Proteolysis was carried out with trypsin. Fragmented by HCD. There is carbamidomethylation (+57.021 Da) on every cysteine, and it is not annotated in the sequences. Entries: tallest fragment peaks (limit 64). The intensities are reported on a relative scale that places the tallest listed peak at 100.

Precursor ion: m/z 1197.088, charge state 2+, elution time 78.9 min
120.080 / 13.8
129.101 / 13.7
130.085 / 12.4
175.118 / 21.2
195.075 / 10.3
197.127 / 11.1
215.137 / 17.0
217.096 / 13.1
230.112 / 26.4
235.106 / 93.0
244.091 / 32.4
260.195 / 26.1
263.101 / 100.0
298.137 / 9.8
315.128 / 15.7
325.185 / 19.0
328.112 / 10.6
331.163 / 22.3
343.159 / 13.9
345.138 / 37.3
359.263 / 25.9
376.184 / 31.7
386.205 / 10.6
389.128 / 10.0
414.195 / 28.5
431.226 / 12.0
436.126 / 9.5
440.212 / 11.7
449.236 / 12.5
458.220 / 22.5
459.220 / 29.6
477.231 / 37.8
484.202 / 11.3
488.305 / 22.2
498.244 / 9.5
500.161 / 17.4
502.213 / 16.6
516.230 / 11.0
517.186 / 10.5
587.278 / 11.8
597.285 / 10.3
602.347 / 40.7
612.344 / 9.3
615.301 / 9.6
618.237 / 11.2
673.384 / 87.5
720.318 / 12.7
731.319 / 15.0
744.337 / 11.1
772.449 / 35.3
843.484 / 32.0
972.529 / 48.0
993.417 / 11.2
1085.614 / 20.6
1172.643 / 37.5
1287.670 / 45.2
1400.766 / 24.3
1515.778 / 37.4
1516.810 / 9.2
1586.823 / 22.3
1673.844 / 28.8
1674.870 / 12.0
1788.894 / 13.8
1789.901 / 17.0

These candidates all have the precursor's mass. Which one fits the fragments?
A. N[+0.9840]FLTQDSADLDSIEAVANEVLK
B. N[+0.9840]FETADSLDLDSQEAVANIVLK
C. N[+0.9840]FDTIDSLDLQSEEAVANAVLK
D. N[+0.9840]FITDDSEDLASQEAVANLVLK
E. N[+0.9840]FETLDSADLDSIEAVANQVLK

A
The number of matched b and y ions is 19 for A, 3 for B, 3 for C, 5 for D and 3 for E.

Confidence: 0.99
Assignments:
* 263.10 = b2
* 235.11 = a2
* 673.38 = y6
* 972.53 = y9
* 1287.67 = y12
* 602.35 = y5
* 477.23 = b4
* 1172.64 = y11
* 1515.78 = y14
* 345.14 = TQD internal
* 772.45 = y7
* 244.09 = QD internal
* 843.48 = y8
* 376.18 = b3
* 459.22 = b4-18
* 1673.84 = y16
* 414.20 = VANE internal
* 230.11 = TQ internal
* 260.20 = y2
* 359.26 = y3
* 458.22 = LTQD internal
* 1586.82 = y15
* 488.31 = y4
* 1085.61 = y10
* 215.14 = LT internal
* 315.13 = ANE internal
* 343.16 = NEV internal
* 120.08 = F immonium
* 129.10 = y1-18
* 720.32 = b6
* 449.24 = a4
* 130.09 = y1-17
* 587.28 = b5-18
* 993.42 = b9
* 197.13 = LT-18 internal
* 389.13 = DSAD internal